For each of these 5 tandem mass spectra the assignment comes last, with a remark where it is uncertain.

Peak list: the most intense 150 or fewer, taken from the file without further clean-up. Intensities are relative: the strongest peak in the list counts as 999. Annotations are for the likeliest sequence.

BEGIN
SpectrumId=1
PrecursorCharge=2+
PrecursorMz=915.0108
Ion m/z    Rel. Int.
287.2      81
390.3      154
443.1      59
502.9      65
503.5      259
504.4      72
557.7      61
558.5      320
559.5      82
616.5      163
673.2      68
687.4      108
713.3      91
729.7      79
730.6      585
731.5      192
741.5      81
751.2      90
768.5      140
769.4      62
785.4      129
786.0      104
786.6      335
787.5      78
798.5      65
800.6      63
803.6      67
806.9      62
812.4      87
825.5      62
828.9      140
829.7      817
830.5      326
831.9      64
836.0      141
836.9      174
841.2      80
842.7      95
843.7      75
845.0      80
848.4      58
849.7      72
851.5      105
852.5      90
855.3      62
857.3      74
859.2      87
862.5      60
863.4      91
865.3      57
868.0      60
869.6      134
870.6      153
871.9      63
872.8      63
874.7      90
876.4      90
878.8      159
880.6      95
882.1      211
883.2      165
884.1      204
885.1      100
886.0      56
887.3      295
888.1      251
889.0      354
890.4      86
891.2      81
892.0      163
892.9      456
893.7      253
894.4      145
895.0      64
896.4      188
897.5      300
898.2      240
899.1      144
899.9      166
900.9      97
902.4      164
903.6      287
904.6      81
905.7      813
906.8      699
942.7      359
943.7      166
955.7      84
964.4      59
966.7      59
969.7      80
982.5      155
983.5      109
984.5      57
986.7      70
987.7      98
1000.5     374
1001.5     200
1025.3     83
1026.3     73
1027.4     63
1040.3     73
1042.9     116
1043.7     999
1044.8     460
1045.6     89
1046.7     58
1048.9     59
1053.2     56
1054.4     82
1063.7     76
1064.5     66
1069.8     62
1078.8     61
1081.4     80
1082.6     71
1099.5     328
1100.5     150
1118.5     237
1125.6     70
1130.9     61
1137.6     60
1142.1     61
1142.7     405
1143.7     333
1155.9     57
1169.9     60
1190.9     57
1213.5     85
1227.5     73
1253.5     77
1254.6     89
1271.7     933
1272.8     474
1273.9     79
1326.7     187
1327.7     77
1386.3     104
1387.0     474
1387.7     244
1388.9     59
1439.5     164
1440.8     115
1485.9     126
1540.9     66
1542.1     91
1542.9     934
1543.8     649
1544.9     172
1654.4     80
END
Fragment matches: none made
Candidates, best first: no reliable match
Precursor neutral mass: 1828.007 Da

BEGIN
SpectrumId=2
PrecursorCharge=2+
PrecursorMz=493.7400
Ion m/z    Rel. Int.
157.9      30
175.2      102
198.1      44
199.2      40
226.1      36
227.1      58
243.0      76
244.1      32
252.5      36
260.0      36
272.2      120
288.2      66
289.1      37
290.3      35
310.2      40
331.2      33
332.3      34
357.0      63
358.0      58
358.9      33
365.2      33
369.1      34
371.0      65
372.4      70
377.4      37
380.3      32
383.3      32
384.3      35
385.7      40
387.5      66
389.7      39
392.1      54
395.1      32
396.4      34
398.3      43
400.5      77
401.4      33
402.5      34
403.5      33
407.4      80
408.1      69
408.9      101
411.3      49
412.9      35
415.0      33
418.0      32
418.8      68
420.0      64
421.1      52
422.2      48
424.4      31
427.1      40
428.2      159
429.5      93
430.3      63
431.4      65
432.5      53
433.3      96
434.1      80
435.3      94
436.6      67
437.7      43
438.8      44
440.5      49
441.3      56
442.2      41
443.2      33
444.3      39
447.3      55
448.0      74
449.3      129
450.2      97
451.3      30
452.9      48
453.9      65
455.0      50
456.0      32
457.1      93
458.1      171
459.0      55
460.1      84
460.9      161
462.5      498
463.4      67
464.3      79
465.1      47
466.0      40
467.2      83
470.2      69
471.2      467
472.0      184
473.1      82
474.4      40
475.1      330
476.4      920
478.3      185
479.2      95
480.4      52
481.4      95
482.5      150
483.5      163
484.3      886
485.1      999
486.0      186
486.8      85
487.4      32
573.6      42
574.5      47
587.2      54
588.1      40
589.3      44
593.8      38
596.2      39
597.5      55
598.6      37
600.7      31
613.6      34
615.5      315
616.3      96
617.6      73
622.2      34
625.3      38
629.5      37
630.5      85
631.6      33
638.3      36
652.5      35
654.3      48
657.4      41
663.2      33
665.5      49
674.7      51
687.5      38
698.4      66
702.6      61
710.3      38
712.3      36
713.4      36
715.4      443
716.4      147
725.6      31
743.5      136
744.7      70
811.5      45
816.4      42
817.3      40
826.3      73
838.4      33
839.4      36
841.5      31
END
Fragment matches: none made
Candidates, best first: no confident match
Precursor neutral mass: 985.465 Da

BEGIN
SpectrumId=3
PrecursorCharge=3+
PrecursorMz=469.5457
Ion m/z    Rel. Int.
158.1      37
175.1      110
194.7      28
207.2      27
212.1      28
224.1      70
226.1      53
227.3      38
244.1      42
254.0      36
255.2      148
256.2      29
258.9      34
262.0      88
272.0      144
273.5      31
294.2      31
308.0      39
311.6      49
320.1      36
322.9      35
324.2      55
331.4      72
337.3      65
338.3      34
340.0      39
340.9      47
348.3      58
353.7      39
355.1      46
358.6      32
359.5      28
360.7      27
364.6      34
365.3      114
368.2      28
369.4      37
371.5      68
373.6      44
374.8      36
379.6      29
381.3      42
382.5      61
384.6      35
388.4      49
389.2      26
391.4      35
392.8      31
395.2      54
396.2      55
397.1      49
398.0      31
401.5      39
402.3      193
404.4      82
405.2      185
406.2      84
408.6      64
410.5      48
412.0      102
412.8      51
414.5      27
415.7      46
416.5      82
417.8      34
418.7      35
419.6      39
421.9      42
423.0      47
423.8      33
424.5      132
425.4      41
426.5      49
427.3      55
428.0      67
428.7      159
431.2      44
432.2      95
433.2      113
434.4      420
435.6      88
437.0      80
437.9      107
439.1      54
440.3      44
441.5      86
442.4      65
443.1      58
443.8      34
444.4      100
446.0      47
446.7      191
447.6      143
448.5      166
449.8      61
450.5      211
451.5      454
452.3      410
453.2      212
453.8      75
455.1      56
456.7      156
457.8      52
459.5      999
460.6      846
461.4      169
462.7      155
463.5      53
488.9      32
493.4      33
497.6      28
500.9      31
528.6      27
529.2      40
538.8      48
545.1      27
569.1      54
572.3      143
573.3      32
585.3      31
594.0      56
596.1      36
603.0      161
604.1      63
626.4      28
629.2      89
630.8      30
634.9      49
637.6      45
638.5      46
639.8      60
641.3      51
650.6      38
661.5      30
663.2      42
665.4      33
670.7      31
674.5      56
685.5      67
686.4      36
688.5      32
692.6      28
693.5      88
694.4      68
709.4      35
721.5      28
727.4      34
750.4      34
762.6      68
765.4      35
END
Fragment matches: none made
Candidates, best first: unidentified
Precursor neutral mass: 1405.615 Da

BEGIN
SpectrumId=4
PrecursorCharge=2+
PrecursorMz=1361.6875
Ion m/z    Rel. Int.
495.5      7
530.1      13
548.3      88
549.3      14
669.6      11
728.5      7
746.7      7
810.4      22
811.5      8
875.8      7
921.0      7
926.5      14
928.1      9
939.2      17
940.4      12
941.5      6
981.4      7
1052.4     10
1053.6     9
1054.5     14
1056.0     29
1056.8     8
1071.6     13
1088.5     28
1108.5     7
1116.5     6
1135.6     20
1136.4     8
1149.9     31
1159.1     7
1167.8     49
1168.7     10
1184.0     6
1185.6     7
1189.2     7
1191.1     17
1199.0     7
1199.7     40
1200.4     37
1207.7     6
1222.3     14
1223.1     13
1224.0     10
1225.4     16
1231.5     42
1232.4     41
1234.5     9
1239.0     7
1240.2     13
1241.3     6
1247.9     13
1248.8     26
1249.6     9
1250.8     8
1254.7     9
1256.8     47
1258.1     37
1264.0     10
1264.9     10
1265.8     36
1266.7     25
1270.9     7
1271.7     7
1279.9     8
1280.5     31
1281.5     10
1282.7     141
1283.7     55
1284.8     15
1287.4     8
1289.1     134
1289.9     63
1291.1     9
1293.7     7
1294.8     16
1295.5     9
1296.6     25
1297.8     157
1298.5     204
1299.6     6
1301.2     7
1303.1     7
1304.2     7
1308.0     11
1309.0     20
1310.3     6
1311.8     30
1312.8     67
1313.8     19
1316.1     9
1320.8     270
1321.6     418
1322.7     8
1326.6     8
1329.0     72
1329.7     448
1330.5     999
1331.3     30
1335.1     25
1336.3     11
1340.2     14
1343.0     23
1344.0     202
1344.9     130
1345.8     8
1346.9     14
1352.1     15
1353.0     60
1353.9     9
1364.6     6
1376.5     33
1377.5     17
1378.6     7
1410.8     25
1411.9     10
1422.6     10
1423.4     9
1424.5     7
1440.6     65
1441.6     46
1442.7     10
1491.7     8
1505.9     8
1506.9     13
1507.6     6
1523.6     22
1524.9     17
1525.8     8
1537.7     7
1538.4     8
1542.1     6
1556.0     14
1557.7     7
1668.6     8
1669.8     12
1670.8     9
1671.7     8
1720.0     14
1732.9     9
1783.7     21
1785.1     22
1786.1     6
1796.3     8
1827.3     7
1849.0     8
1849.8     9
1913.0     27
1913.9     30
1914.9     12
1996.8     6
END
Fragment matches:
1282.7  b13+
1283.7  b13+ M+1
1289.1  b25++
1311.8  y12+
1440.6  y13+
1441.6  y13+ M+1
Candidates, best first:
* (+42.01)-VTPAM(+15.99)AEVLSAGPESVAGC(+57.02)RARAVHK (speculative, 20%)
* DIEDFLLPTREPEILWYKEC(+57.02)R (speculative, 15%)
* something else (fair, 65%)
Another sequence also explains some of the peaks.
Precursor neutral mass: 2721.360 Da

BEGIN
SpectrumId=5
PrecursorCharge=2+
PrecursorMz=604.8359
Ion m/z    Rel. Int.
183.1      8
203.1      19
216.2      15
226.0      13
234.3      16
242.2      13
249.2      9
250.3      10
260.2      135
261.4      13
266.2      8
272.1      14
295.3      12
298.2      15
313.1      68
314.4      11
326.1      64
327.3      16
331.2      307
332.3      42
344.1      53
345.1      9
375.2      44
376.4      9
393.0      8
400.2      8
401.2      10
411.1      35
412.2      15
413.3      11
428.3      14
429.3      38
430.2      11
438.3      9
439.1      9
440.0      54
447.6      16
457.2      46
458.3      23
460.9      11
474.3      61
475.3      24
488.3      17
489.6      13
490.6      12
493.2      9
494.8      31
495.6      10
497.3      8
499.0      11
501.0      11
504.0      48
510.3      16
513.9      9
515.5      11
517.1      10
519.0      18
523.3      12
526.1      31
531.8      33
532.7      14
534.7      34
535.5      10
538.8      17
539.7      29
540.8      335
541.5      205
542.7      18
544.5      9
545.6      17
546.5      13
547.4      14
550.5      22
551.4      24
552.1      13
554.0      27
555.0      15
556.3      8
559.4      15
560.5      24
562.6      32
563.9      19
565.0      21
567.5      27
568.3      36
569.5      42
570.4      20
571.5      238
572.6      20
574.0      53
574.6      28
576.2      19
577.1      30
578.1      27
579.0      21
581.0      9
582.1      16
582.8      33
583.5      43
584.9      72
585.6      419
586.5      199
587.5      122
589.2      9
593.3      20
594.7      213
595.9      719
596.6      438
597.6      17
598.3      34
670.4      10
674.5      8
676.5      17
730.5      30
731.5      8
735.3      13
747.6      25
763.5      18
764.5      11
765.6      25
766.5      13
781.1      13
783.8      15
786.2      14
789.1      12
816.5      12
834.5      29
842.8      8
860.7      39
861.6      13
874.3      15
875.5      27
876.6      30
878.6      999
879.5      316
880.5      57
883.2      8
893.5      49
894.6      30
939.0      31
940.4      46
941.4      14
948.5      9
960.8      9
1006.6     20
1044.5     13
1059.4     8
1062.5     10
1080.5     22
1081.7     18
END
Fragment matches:
331.2  y3+
429.3  y4-NH3+
430.2  y4-NH3+ M+1
595.9  precursor-H2O++
730.5  y6+
731.5  y6+ M+1
875.5  y7-H2O+
876.6  y7-NH3+
878.6  b7+
879.5  b7+ M+1
893.5  y7+
894.6  y7+ M+1
1006.6  y8+
Candidates, best first:
* TTIYKRDPSK (good, 95%)
Protein: Proliferation-associated protein 2G4 (Pa2g4, P50580); Precursor neutral mass: 1207.657 Da

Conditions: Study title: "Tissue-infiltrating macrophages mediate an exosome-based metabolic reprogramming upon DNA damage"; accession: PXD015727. The analysed material came from Mus musculus. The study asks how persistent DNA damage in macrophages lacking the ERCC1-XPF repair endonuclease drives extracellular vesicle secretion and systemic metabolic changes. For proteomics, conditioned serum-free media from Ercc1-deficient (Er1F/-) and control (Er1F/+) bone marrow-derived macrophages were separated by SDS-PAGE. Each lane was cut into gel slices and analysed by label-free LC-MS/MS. The protein sample was treated with trypsin for digestion. Measurements were performed with LTQ Orbitrap as the instrument. Fragments were measured at unit resolution, so match them within 0.5 m/z.